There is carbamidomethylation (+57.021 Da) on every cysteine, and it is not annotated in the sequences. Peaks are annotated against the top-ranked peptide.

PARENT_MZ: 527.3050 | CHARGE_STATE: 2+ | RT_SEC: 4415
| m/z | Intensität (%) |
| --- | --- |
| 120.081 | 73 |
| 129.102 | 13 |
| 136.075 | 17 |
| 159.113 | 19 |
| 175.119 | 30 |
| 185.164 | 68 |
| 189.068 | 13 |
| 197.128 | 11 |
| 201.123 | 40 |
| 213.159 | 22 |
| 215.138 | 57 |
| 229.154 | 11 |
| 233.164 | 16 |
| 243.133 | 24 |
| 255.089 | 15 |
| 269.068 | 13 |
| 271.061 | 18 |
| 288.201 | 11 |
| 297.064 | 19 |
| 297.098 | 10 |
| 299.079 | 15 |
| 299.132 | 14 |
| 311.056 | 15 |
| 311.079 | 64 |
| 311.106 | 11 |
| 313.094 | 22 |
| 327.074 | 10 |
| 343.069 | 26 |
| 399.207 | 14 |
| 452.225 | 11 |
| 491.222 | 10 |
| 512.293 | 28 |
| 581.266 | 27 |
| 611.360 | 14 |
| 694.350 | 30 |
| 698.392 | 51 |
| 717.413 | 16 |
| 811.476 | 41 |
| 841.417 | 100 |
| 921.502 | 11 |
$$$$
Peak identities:
175.119: y1 +R
399.207: y3 +SH
512.293: y4 +L
611.360: y5 +V
698.392: y6 +S
811.476: y7 +L
243.133: b2 +EI
215.138: a2
Match: EILSVLSHR - 99%
PTMs: none
Elemental formula: C46H80N14O14
Theoretical neutral mass: 1052.5978 Da
Bond coverage: 6 of 8
Neutral mass: 1052.595 Da
Termini: one end was not made by the enzyme

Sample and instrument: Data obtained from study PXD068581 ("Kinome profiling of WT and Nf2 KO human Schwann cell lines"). organism=Homo sapiens. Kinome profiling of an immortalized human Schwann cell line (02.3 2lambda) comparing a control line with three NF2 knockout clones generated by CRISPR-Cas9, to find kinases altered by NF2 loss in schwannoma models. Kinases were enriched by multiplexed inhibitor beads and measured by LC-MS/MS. Sample details: strain: hTERT ipn02.3 2lambda Schwann cell line; material: cultured Schwann cells; genotype: NF2 knockout; clone: NF2 knockout clone 3; medium: DMEM with 10% fetal bovine serum; extract: multiplexed kinase inhibitor bead (MIB) enrichment. The enzyme used for digestion was trypsin. The fragmentation method was HCD, and the measurements were made on Q Exactive HF.